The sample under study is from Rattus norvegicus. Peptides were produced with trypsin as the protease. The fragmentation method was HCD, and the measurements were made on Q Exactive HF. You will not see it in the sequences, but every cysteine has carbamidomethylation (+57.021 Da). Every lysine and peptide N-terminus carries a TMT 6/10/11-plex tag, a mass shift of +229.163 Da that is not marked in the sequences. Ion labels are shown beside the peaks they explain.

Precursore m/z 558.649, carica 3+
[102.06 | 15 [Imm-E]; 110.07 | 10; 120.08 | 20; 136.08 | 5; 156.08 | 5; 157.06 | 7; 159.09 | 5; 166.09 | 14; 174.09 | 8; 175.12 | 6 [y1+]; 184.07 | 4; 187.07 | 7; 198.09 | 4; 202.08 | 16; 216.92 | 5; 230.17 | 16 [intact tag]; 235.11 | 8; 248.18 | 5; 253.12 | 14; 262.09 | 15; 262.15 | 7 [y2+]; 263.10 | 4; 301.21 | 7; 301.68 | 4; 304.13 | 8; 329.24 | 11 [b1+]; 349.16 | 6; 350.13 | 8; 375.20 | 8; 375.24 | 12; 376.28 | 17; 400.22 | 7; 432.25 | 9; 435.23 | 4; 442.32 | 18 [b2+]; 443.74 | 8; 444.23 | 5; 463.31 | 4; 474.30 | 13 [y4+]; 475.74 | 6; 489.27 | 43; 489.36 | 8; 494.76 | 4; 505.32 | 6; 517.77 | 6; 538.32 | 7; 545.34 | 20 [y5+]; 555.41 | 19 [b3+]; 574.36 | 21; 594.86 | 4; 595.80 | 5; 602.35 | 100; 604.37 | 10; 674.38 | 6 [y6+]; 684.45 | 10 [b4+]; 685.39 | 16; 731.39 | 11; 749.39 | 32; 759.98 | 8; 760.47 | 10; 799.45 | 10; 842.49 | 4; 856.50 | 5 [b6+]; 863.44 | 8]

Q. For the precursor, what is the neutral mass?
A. 1672.925 Da [(m/z − 1.00728) × 3].

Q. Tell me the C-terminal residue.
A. R = arginine.

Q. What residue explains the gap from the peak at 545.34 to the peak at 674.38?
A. The distance between the peaks is 129.04, which fits the residue mass of glutamate (E), 129.04.

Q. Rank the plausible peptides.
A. VLIEDGSGEAVLSR (prob. 0.99)

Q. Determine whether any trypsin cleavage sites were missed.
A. Missed cleavages: none.

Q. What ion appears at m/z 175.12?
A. The ion y1+ accounts for m/z 175.12: the last residue (R), charge 1+.

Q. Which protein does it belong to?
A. Complement C3 (C3, P01026), residues 291 to 304.

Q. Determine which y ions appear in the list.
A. y1, y2, y4, y5 and y6.